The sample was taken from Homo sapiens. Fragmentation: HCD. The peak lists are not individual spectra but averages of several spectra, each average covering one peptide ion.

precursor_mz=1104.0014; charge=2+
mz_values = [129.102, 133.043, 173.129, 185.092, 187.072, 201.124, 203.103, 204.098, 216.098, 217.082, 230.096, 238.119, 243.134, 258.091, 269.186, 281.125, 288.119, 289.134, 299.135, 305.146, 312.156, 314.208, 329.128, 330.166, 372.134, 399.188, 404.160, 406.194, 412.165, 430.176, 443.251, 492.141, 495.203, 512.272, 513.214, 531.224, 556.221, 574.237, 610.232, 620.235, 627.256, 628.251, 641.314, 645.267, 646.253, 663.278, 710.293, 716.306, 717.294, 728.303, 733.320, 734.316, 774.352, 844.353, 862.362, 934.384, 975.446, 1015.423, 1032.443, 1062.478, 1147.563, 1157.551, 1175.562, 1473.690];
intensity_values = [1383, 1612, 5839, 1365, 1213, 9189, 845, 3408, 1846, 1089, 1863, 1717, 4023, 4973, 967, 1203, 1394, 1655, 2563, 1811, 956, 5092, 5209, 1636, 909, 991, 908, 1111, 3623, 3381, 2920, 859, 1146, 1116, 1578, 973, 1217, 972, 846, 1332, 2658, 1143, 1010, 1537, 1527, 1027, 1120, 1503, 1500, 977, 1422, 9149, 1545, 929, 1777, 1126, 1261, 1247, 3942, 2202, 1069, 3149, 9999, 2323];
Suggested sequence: SLLESEDC(+57.02)KLPSNPC(+57.02)ATTNA (confident)
Modifications: carbamidomethylation on C8 and carbamidomethylation on C15; Formula: C89H147N25O36S2; Calculated monoisotopic mass: 2205.9882 Da; Intensity explained: 84%; Bonds covered: 11 of 19; Order taken from the database: S1-L2, S5-D7, P11-N13, P14-A16, N19-A20
Fragment ions:
  204.098 y2
  305.146 y3
  406.194 y4
  734.316 y7
  1032.443 y10
  201.124 b2
  314.208 b3
  443.251 b4
  774.352 b7
  934.384 b8
  1062.478 b9
  1175.562 b10
  1473.690 b13
  187.072 y2-NH3
  288.119 y3-NH3
  620.235 y6-NH3
  716.306 y7-H2O
  717.294 y7-NH3
  1015.423 y10-NH3
  512.272 b5-H2O
  641.314 b6-H2O
  1157.551 b10-H2O
  173.129 a2
  1147.563 a10
  185.092 PS internal
  203.103 TT internal
  216.098 TN internal
  217.082 ES internal
  230.096 PC(+57.02)-CO internal
  243.134 LE internal
  258.091 PC(+57.02) internal
  281.125 PSN-H2O internal
  289.134 C(+57.02)K internal
  299.135 PSN internal
  312.156 LES-H2O internal
  329.128 PC(+57.02)A internal
  330.166 LES internal
  372.134 NPC(+57.02) internal
  404.160 DC(+57.02)K internal
  430.176 PC(+57.02)AT internal
  492.141 SEDC(+57.02) internal
  531.224 PC(+57.02)ATT internal
  556.221 PSNPC(+57.02) internal
  627.256 PSNPC(+57.02)A internal
  645.267 PC(+57.02)ATTN internal
  133.043 imm. C(cam)
  628.251 PSNPC(+57.02)A internal iso1